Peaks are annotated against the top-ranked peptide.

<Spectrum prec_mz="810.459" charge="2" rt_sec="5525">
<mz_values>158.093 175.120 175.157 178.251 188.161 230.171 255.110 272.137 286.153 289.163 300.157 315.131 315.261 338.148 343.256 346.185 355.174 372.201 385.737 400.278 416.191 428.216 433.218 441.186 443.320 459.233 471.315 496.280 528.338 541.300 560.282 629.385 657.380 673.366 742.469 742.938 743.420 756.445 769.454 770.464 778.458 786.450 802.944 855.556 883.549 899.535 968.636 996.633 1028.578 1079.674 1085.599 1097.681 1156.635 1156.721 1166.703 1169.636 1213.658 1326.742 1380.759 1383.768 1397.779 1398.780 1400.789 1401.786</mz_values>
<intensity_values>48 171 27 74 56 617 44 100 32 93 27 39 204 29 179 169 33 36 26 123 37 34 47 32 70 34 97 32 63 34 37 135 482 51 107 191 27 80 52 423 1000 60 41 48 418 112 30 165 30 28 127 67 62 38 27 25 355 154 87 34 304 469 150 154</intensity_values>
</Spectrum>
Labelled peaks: 158.093 (y_1-NH3); 175.120 (y_1); 230.171 (intact tag); 272.137 (y_2-NH3); 289.163 (y_2); 300.157 (int. GEI); 315.131 (int. GAGE); 315.261 (a_1); 343.256 (b_1); 372.201 (y_3-CH4SO); 400.278 (b_2); 443.320 (a_3); 459.233 (y_4-CH4SO); 471.315 (b_3); 528.338 (b_4); 560.282 (y_5-CH4SO); 629.385 (a_5); 657.380 (b_5); 673.366 (y_6-CH4SO); 742.469 (a_6); 770.464 (b_6); 778.458 (parent-CH4SO 2+); 786.450 (y_7-CH4SO); 855.556 (a_7); 883.549 (b_7); 899.535 (y_8-CH4SO); 968.636 (a_8); 996.633 (b_8); 1028.578 (y_9-CH4SO); 1079.674 (b_9-H2O); 1085.599 (y_10-CH4SO); 1097.681 (b_9); 1156.635 (y_11-CH4SO); 1166.703 (b_10-H2O); 1213.658 (y_12-CH4SO)
Best match: [+229.1629]-LGAGEILLTSM[+15.9949]NR
Estimated probability: 99%
Calculated monoisotopic mass: 1618.8915 Da | Bond coverage: 11 of 12 | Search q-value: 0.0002 | Organism: Desulfitobacterium hafniense

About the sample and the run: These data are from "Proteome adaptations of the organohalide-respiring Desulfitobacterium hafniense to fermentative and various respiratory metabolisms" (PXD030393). The sample derives from Desulfitobacterium hafniense DCB-2. Sample conditions: strain: DCB-2; material: cells; extract: OFF-Gel peptide fraction; fraction: 07. Peptides were produced with trypsin as the protease. How were the spectra acquired? On Orbitrap Fusion Lumos, using HCD.